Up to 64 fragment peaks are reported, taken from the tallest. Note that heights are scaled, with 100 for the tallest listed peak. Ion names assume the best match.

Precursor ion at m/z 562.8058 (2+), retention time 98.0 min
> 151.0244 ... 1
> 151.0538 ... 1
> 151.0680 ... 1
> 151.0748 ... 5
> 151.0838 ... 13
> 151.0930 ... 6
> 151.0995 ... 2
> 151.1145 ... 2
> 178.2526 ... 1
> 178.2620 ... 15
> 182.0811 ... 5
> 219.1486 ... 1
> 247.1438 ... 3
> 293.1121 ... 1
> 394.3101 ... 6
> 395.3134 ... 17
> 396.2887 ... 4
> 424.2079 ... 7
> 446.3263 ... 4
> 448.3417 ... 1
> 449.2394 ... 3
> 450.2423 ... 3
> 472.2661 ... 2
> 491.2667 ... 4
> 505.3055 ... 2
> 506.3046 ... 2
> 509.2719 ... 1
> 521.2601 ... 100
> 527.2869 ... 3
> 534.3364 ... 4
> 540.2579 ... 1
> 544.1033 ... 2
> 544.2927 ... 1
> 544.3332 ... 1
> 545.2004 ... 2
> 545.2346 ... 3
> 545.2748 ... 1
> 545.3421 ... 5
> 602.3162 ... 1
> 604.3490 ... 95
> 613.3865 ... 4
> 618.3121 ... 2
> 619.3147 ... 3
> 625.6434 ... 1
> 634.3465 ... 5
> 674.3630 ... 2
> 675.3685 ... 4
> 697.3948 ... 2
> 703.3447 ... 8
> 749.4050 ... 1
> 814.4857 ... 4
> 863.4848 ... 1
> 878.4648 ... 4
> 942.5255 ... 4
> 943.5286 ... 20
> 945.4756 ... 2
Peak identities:
  182.0811 y1
  424.2079 y3
  521.2601 y4
  634.3465 y5
  878.4648 y7
  247.1438 b2
  491.2667 b4
  604.3490 b5
  814.4857 b7
  943.5286 b8
  293.1121 y2-H2O
  219.1486 a2
  697.3948 int PFLPLE
Interpretation: FVPFLPLEY
Probability correct: 99%
Mods: none
Elemental formula: C59H81N9O13
Calculated monoisotopic mass: 1123.5954 Da
Protein match: Torsin-1A (TOR1A, O14656)
Residues: 266-274
Precursor neutral mass: 1123.597 Da
Order taken from the database: F1-V2, P3-F4

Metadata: The sample derives from Homo sapiens. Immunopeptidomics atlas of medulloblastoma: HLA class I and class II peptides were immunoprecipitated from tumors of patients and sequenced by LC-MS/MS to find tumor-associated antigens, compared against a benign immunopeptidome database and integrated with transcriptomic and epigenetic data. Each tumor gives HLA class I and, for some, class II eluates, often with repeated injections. Recorded for this sample: material: brain tumor tissue; clinical group: medulloblastoma; extract: HLA class I immunoprecipitation (W6/32). No digest: the peptides were measured without adding a protease. Fragmentation by CID; spectra measured on Orbitrap Fusion Lumos.